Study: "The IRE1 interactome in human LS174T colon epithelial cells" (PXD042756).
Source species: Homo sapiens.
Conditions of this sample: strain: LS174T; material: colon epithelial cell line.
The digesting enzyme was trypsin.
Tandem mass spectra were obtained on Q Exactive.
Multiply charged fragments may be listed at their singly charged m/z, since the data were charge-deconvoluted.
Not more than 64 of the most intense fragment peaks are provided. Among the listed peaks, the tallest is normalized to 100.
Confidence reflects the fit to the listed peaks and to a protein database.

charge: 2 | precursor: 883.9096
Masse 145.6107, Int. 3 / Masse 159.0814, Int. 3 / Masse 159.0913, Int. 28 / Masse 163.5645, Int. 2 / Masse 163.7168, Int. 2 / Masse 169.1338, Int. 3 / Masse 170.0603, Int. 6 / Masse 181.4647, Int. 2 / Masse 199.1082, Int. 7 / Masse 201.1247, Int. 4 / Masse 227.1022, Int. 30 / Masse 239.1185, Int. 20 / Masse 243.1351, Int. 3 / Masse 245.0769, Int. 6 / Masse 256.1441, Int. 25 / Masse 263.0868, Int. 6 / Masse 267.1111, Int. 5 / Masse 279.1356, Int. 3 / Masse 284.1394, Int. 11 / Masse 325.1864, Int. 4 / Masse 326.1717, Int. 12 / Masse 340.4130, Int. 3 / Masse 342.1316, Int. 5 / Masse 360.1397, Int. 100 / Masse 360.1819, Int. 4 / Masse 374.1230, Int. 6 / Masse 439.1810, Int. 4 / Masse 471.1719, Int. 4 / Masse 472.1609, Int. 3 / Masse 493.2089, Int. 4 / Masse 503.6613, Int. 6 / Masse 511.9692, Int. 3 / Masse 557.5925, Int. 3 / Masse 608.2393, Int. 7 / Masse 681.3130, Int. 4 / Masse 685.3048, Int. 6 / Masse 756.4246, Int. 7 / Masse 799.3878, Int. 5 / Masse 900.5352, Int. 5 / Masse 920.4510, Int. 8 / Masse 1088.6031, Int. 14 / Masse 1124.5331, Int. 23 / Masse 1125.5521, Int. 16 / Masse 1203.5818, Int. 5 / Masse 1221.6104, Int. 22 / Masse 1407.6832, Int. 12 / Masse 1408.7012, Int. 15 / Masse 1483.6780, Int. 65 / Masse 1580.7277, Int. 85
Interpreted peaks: 263.0868 = y2 | 360.1397 = y3 | 685.3048 = y6 | 1483.6780 = y13 | 1580.7277 = y14 | 284.1394 = b2 | 1407.6832 = b12 | 245.0769 = y2-18 | 342.1316 = y3-18 | 256.1441 = a2 | 199.1082 = PE-28 internal | 201.1247 = IS internal | 227.1022 = PE internal | 243.1351 = EI internal | 326.1717 = PEV internal | 439.1810 = PPED internal | 471.1719 = PEDE internal | 681.3130 = PPEDEI internal | 159.0913 = W immonium
Plausible peptides: {"WPPEDEISKPEVPED": "probable, 90%"}
Mods: none
Calculated monoisotopic mass: 1765.8047 Da
Backbone bonds with an ion: 5 of 14
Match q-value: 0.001
Protein: LIM domain and actin-binding protein 1 (LIMA1, Q9UHB6)
Protein positions: 556-570
Species: Homo sapiens
Neutral mass: 1765.805 Da
Peptide ends: one end was not made by the enzyme
Order not fixed by the main ion series: P3-K9, P10-V12, E14-D15